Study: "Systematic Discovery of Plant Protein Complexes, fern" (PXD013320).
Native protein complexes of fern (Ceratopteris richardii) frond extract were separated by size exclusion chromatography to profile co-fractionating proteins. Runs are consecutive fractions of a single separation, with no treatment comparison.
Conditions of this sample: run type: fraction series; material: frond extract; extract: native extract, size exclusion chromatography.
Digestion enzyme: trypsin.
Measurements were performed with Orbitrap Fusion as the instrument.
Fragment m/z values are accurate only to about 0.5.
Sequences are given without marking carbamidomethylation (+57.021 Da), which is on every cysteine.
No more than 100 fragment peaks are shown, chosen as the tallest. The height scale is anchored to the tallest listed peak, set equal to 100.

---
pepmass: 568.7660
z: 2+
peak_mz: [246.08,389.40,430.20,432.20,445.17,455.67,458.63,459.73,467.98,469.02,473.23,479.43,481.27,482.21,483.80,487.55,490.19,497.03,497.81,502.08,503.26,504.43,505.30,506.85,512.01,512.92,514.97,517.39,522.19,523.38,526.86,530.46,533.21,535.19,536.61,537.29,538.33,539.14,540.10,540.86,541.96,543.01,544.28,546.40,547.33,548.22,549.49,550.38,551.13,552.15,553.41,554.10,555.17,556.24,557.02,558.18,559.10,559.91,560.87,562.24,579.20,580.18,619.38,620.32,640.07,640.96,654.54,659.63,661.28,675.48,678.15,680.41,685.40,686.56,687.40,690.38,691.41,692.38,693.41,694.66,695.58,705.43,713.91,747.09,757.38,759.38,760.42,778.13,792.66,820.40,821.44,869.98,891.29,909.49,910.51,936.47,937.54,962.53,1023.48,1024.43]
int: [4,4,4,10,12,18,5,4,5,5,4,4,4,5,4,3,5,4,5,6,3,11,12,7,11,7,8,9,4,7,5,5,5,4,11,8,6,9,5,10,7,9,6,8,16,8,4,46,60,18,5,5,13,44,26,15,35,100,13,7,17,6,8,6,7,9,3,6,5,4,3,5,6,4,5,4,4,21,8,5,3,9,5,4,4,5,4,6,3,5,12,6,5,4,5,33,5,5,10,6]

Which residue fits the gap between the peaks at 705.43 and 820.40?
The gap amounts to 114.97; the matching residue is aspartate (D) at residue mass 115.03.

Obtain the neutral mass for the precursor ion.
Take the m/z, subtract 1.00728, multiply what remains by 2, and you get 1135.517 Da.

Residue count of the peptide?
Residue count: 10.

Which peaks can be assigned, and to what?
246.08: y2, 432.20: y4, 445.17: b4, 559.91: precursor-18^2, 562.24: y5-17, 579.20: y5, 580.18: y5 iso1, 687.40: b6-18, 692.38: y6, 693.41: y6 iso1, 705.43: b6, 820.40: b7, 821.44: y7, 891.29: b8, 936.47: y8, 937.54: y8 iso1, 1023.48: y9, 1024.43: y9 iso1

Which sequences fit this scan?
1. LSDELM[Oxidation]DAAR (confidence 99%)

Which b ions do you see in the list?
b4, b6, b7 and b8.

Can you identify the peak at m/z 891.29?
m/z 891.29 = b8; the first 8 residues (LSDELMDA), charge 1+.

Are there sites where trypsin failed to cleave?
No, none.

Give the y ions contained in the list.
y2, y4, y5, y6, y7, y8 and y9.